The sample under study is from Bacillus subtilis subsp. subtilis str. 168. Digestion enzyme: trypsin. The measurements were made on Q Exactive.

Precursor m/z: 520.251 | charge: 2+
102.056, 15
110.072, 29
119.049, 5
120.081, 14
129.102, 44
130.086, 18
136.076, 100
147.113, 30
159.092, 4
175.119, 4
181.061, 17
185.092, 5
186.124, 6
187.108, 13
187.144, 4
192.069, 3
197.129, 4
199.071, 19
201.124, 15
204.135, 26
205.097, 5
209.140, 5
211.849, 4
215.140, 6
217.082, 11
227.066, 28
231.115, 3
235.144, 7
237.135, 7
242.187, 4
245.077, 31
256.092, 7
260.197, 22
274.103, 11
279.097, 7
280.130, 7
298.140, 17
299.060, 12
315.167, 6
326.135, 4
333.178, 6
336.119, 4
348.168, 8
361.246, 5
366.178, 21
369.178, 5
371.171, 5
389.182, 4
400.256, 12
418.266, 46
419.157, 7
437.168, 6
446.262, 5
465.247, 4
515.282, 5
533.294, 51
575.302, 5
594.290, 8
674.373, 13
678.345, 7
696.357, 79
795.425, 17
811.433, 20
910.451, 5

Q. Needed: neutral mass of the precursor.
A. With 1.00728 as the proton mass, (m/z − 1.00728) × 2 = 1038.487 Da.

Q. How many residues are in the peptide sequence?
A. The peptide has 9 residues.

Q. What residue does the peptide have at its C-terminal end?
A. The residue is lysine (K).

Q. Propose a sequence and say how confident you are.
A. EDVYDGTLK
Certainty: 0.99
Competing matches: none found

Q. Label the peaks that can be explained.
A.
* 136.076 = imm. Y
* 696.357 = y6
* 533.294 = y5
* 418.266 = y4
* 129.102 = y1-H2O
* 245.077 = b2
* 147.113 = y1
* 227.066 = b2-H2O
* 260.197 = y2
* 130.086 = y1-NH3
* 795.425 = y7
* 102.056 = a1
* 201.124 = y4-NH3^2
* 400.256 = y4-H2O
* 217.082 = a2
* 274.103 = int(DGT)
* 678.345 = y6-H2O
* 279.097 = int(YD)
* 256.092 = int(DGT-H2O)
* 215.140 = int(TL)
* 437.168 = int(YDGT)
* 910.451 = y8
* 515.282 = y5-H2O
* 361.246 = y3
* 187.144 = int(TL-CO)
* 197.129 = int(TL-H2O)
* 326.135 = b3-H2O
* 336.119 = int(YDG)
* 242.187 = y2-H2O